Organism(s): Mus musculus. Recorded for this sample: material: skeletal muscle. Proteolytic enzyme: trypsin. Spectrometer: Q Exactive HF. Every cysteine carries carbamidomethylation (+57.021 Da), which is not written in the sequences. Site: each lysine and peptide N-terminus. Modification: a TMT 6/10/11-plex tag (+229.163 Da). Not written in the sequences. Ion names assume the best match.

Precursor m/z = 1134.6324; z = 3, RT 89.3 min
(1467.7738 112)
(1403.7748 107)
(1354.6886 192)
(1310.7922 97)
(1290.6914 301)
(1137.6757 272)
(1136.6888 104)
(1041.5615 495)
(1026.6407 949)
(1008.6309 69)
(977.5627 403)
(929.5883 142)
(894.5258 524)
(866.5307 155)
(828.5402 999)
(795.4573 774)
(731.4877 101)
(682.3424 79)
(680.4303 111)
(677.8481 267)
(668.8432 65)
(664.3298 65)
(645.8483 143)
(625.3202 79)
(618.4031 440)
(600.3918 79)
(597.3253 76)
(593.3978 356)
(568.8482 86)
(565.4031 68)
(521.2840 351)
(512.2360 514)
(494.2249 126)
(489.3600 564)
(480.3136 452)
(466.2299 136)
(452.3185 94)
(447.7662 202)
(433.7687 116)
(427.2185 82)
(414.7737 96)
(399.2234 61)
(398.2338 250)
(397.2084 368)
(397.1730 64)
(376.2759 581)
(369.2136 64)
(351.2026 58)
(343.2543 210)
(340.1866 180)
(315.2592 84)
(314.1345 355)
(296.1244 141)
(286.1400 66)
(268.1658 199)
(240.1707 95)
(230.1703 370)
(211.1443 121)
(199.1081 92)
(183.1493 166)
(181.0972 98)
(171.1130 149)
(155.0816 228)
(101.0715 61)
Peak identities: 376.2759 = y1 +K, 489.3600 = y2 +L, 618.4031 = y3 +E, 731.4877 = y4 +L, 828.5402 = y5 +P, 414.7737 = y5^2+, 929.5883 = y6 +T, 1026.6407 = y7 +P, 1310.7922 = y10 +GVQ, 343.2543 = b1 +I, 480.3136 = b2 +H, 593.3978 = b3 +I, 680.4303 = b4 +S, 795.4573 = b5 +D, 398.2338 = b5^2+, 894.5258 = b6 +V, 447.7662 = b6^2+, 1041.5615 = b7 +M[Oxidation], 521.2840 = b7^2+, 1354.6886 = b10 +PTD, 677.8481 = b10^2+, 1467.7738 = b11 +L, 600.3918 = y3-H2O, 1008.6309 = y7-H2O, 1136.6888 = y8-H2O, 1137.6757 = y8-NH3, 568.8482 = y8-H2O^2+, 977.5627 = b7-CH4SO, 1290.6914 = b10-CH4SO, 668.8432 = b10-H2O^2+, 1403.7748 = b11-CH4SO, 315.2592 = a1, 452.3185 = a2, 565.4031 = a3, 866.5307 = a6, 155.0816 = internal-PG, 171.1130 = internal-GL, 181.0972 = internal-PT-H2O, 183.1493 = internal-LP-CO, 199.1081 = internal-PT, 211.1443 = internal-LP, 268.1658 = internal-LPG, 286.1400 = internal-DLG, 296.1244 = internal-PTD-H2O, 314.1345 = internal-PTD, 340.1866 = internal-PLE, 397.2084 = internal-PGLE, 427.2185 = internal-PTDL, 512.2360 = internal-PGLED, 625.3202 = internal-PGLEDL, 101.0715 = imm Q, 230.1703 = tag ion
Putative peptide: IHISDVM[Oxidation]PTDLPGLEDLGVQPTPLELK
Certainty: 99%
Theoretical neutral mass: 3400.8569 Da
Error: +5.4 ppm
Explained intensity: 93%
Bond coverage: 17 of 26
From protein: NADH dehydrogenase [ubiquinone] 1 alpha subcomplex subunit 9, mitochondrial (Ndufa9, Q9DC69)
Taxon: Mus musculus
Stretches of unproven order: P8-D10, P12-L17, G18-Q20